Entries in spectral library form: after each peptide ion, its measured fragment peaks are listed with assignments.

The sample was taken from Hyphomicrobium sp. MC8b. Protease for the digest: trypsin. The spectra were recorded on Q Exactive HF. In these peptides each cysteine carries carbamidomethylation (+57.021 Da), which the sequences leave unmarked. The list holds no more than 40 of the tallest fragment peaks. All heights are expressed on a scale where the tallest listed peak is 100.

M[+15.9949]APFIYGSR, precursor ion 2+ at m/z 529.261
peak 191.085 100 [a2]
peak 839.441 70 [y7]
peak 127.087 46
peak 245.129 38 [y2-NH3]
peak 595.321 37 [y5]
peak 217.134 36
peak 482.235 31 [y4]
peak 742.387 27 [y6]
peak 175.119 26 [y1]
peak 86.097 25 [immonium L/I]
peak 219.079 16 [b2]
peak 74.061 12
peak 358.213 12 [PFI internal]
peak 920.454 12
peak 319.173 10 [y3]
peak 158.093 10 [y1-NH3]
peak 84.081 9
peak 215.140 9
peak 465.209 9 [y4-NH3]
peak 302.146 9 [y3-NH3]
peak 136.076 8 [immonium Y]
peak 148.043 8
peak 130.032 8
peak 120.081 8 [immonium F]
peak 99.056 7
peak 816.457 7
peak 129.102 6
peak 110.072 6
peak 174.058 6
peak 112.087 4 [immonium R-NH3]
peak 224.103 4
peak 155.081 3 [b2-CH4SO]
peak 430.277 3
peak 82.066 3
peak 420.225 3 [y7++]
peak 262.152 3 [y2]
peak 232.061 3
peak 545.307 3
peak 910.468 2 [y8]
peak 115.087 2
Posterior probability: 0.99

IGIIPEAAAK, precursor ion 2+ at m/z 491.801
peak 86.097 100 [immonium L/I]
peak 586.319 22 [y6]
peak 298.139 10 [PEA internal]
peak 369.177 8 [PEAA internal]
peak 215.139 8
peak 284.197 8 [b3]
peak 70.066 7 [immonium P]
peak 360.224 7 [y4]
peak 227.102 6 [PE internal]
peak 171.113 6 [b2]
peak 129.103 5 [y1-H2O]
peak 147.113 5 [y1]
peak 440.212 5 [PEAAA internal]
peak 289.188 5 [y3]
peak 199.181 4
peak 699.404 4 [y7]
peak 412.216 3
peak 84.081 3 [immonium K-NH3]
peak 120.081 3
peak 175.120 3
peak 130.086 3 [y1-NH3]
peak 187.145 3
peak 143.118 3 [a2]
peak 489.270 3 [y5]
peak 69.071 3
peak 239.176 3
peak 377.203 2
peak 102.055 2 [immonium E]
peak 218.150 2 [y2]
peak 293.664 2 [y6++]
peak 243.135 2
peak 199.107 2 [PE-CO internal]
peak 213.088 2
peak 341.181 1
Posterior probability: 0.99

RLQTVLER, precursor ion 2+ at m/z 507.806
peak 175.119 100 [y1]
peak 86.097 93 [immonium L/I]
peak 499.293 76 [b4]
peak 287.176 56
peak 115.087 31
peak 112.087 29 [immonium R-NH3]
peak 225.172 23
peak 812.496 21 [a7]
peak 598.366 21 [b5]
peak 129.103 20
peak 858.498 19 [y7]
peak 158.092 17 [y1-NH3]
peak 84.081 16
peak 745.420 16 [y6]
peak 683.454 15 [a6]
peak 840.491 15 [b7]
peak 742.385 15
peak 711.446 14 [b6]
peak 72.081 14 [immonium V]
peak 116.071 14
peak 157.109 14 [y1-H2O]
peak 143.081 11
peak 256.165 10
peak 269.124 10
peak 157.133 9
peak 570.371 9 [a5]
peak 253.166 9 [b2-NH3]
peak 417.244 9 [y3]
peak 400.219 9 [y3-NH3]
peak 694.424 9 [b6-NH3]
peak 671.347 9
peak 287.136 9 [y2-NH3]
peak 841.507 8
peak 110.071 6
peak 143.117 5
peak 84.045 5 [immonium E-H2O]
peak 581.341 5 [b5-NH3]
peak 556.321 5
peak 140.082 5
peak 183.149 4
Posterior probability: 0.99